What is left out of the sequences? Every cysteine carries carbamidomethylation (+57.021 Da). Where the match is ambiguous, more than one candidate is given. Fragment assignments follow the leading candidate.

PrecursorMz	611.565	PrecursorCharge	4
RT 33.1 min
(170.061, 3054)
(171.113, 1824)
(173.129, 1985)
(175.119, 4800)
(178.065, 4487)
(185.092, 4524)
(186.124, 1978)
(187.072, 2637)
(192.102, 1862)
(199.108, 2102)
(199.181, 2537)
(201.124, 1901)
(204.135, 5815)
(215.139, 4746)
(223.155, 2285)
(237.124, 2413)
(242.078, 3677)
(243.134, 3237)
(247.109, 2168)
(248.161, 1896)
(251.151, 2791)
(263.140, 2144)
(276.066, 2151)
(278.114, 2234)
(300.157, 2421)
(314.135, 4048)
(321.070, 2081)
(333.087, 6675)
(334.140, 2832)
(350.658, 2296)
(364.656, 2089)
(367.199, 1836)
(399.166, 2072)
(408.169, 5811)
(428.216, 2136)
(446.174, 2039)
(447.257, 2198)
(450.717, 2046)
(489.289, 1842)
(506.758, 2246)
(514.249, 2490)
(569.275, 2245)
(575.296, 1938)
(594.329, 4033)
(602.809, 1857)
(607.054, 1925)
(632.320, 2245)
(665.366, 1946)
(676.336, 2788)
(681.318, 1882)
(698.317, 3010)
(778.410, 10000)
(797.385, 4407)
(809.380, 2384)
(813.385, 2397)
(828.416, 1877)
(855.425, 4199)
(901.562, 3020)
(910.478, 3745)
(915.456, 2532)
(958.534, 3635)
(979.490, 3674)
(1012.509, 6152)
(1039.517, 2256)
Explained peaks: 204.14 y_2 +GK, 447.26 y_5 +GSV, 594.33 y_6 +F, 665.37 y_7 +A, 828.42 y_8 +Y, 915.46 y_9 +S, 1012.51 y_10 +P, 506.76 y_10^2, 364.66 b_6^2, 408.17 b_7^2 +S, 514.25 b_9^2 +IV, 186.12 y_2-H2O, 399.17 b_7-H2O^2, 607.05 p-H2O^4
Call: M[+15.9949]EKGEHSIVYLKPSYAFGSVGK
Est. probability: 90%
Chemical formula: C111H171N27O33S
Calculated mass: 2442.2253 Da
Explained intensity: 23%
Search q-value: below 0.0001
Taxon: Mus musculus
Precursor neutral mass: 2442.231 Da
Residues the ladder does not order: M1-H6, I8-V9, Y10-K12, G18-V20, G21-K22

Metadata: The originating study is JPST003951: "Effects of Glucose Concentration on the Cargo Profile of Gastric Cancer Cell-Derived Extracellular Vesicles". The material is from Mus musculus. Recorded for this sample: strain: GAN-KP gastric cancer cells; material: extracellular vesicles from conditioned medium. Enzyme: trypsin. Analysis was carried out on Q Exactive.